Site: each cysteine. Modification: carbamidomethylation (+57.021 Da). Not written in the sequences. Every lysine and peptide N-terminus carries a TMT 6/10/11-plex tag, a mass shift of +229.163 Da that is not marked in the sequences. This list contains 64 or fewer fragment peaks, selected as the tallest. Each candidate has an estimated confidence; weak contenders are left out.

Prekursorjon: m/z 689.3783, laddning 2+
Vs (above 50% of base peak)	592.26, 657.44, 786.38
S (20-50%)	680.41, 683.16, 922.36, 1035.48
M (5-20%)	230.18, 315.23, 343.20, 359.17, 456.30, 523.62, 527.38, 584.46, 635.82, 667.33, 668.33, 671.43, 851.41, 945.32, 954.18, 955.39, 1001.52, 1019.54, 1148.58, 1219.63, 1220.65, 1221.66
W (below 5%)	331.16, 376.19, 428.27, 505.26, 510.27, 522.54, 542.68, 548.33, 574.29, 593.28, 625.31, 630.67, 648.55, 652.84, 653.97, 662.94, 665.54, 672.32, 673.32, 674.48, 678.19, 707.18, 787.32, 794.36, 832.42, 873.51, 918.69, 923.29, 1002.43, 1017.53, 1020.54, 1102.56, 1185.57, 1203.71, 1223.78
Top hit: LLAGSDSQTTR - 99%
Molecular formula: C54[13C]4H101N16[15N]O21; Matched intensity: 53%; Bonds covered: 10 of 10; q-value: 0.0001; Source protein: Threonine synthase-like 2 (Thnsl2, Q5M7T9); Location: 328-338; Measured neutral mass: 1376.742 Da; Specificity: one end was not made by the enzyme
Fragment ions: 315.23 -> a1, 343.20 -> b1, 359.17 -> y3-H2O, 428.27 -> a2, 456.30 -> b2, 505.26 -> y4, 527.38 -> b3, 574.29 -> y5-H2O, 584.46 -> b4, 592.26 -> y5, 593.28 -> y5 M+1, 671.43 -> b5, 672.32 -> b5 M+1, 680.41 -> precursor-H2O(2+), 786.38 -> b6, 787.32 -> b6 M+1, 794.36 -> y7, 851.41 -> y8, 873.51 -> b7, 922.36 -> y9, 923.29 -> y9 M+1, 1001.52 -> b8, 1002.43 -> b8 M+1, 1017.53 -> y10-H2O, 1035.48 -> y10, 1102.56 -> b9, 1185.57 -> b10-H2O, 1203.71 -> b10

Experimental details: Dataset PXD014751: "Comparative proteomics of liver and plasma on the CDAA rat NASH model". Sample origin: Rattus norvegicus. The sample: strain: Han Wistar (RjHan:WI); time: 12 weeks on diet; diet: CDAA and CSAA animals mixed in one TMT plex. For digestion, trypsin was used. MS/MS on Orbitrap Fusion Lumos, fragmentation by CID. Low-resolution MS/MS; allow 0.5 m/z on fragment masses.